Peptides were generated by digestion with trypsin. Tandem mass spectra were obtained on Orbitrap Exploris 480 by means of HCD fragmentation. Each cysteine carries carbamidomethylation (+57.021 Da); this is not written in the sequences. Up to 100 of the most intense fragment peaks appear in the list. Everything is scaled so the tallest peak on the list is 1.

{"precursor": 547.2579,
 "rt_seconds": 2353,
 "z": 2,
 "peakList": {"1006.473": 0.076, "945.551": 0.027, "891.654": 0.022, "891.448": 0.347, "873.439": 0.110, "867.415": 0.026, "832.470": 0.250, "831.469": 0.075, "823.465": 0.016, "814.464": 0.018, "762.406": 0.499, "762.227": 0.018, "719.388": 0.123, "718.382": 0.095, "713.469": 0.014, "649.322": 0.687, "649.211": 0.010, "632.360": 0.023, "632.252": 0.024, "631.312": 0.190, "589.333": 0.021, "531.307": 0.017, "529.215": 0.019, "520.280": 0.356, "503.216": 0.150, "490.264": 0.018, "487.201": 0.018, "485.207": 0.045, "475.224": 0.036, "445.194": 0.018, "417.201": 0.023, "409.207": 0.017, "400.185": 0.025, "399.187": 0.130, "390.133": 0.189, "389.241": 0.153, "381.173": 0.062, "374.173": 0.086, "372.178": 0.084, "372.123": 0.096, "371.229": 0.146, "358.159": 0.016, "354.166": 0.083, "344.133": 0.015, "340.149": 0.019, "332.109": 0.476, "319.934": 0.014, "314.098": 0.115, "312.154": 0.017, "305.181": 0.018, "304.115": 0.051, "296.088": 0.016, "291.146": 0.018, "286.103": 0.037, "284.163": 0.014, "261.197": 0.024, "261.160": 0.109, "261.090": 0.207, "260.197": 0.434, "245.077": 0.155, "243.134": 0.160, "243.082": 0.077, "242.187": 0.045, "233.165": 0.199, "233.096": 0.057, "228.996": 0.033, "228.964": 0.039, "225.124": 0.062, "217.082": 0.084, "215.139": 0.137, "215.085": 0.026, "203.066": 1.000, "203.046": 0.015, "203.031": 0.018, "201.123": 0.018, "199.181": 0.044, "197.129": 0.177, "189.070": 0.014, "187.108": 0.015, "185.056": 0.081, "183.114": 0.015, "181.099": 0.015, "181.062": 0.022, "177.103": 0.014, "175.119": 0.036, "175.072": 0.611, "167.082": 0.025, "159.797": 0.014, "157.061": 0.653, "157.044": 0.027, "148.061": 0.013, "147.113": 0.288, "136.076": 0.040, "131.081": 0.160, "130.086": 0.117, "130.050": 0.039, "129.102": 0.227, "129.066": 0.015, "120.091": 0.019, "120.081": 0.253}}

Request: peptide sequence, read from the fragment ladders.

The neutral mass calculated from the precursor m/z 547.2579 and charge 2+ is 1092.501 Da.

y ions read from the C-terminal end; the starting point is water plus a proton (19.018):
y1 147.113: +128.095 = K
y2 260.197: +113.084 = L/I
y3 389.241: +129.044 = E
y4 520.280: +131.039 = M
y5 649.322: +129.042 = E
y6 762.406: +113.084 = L/I
y7 891.448: +129.042 = E
y8 1006.473: +115.025 = D
Going from the last y ion to the whole peptide (MH+): 87.04 = S

b series | from N-terminus | start H+ (1.007):
b2 203.066: +202.059 = a gap that may be A + M, or D + S (this step gives no order)
b3 332.109: +129.043 = E
b4 445.194: +113.085 = L/I

Peptide matched to the spectrum: SDEIEMELK, computed mass 1092.501 Da. The ladders do not distinguish L from I.

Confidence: 0.99
Interpreted peaks: y1-18 (129.102), y1-17 (130.086), y1 (147.113), a2 (175.072), b2-18 (185.056), b2 (203.066), int. EI-28 (215.139), int. DE-28 (217.082), int. EI-18 (225.124), int. EM-28 (233.096), y2-18 (242.187), int. EM-18 (243.082), int. EI (243.134), int. DE (245.077), y2 (260.197), int. EM (261.090), a3 (304.115), b3-18 (314.098), b3 (332.109), int. DEI-18 (340.149), int. EIE-18 (354.166), int. DEI (358.159), y3-18 (371.229), int. EME-18 (372.123), int. EIE (372.178), int. IEM (374.173), y3 (389.241), int. EME (390.133), a4 (417.201), b4 (445.194), int. DEIE (487.201), int. EIEM (503.216), y4 (520.280), y5-18 (631.312), y5 (649.322), y6 (762.406), y7-18 (873.439), y7 (891.448), y8 (1006.473)